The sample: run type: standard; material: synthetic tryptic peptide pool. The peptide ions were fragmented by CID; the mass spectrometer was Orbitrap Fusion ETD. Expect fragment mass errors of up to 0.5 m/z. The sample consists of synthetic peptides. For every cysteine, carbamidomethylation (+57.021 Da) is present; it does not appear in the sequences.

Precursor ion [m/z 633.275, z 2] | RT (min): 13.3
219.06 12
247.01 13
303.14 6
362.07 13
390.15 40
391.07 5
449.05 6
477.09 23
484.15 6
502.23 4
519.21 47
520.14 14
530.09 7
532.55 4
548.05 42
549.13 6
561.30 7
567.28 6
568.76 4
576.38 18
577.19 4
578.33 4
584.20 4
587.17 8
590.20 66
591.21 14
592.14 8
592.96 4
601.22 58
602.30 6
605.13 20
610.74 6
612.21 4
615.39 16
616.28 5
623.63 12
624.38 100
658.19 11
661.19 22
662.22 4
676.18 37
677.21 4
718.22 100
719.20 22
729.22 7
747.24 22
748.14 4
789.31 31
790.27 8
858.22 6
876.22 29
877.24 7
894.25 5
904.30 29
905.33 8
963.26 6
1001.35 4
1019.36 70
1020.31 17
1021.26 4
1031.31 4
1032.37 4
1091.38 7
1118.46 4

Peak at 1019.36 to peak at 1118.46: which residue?
With a residue mass of 99.07, valine (V) matches the gap of 99.10.

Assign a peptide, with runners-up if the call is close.
1) M(ox)VDDAGAAESQR | firm

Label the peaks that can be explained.
219.06: a2
247.01: b2
303.14: y2
362.07: b3
390.15: y3
391.07: y3 M+1
449.05: a4
477.09: b4
502.23: y4-NH3
519.21: y4
530.09: b5-H2O
548.05: b5
549.13: b5 M+1
587.17: b6-H2O
590.20: y5
591.21: y5 M+1
605.13: b6
624.38: precursor-H2O(2+)
658.19: b7-H2O
661.19: y6
662.22: y6 M+1
676.18: b7
677.21: b7 M+1
718.22: y7
719.20: y7 M+1
729.22: b8-H2O
747.24: b8
748.14: b8 M+1
789.31: y8
790.27: y8 M+1
858.22: b9-H2O
876.22: b9
877.24: b9 M+1
904.30: y9
905.33: y9 M+1
963.26: b10
1001.35: y10-H2O
1019.36: y10
1020.31: y10 M+1
1091.38: b11
1118.46: y11

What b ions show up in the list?
b2, b3, b4, b5, b6, b7, b8, b9, b10 and b11.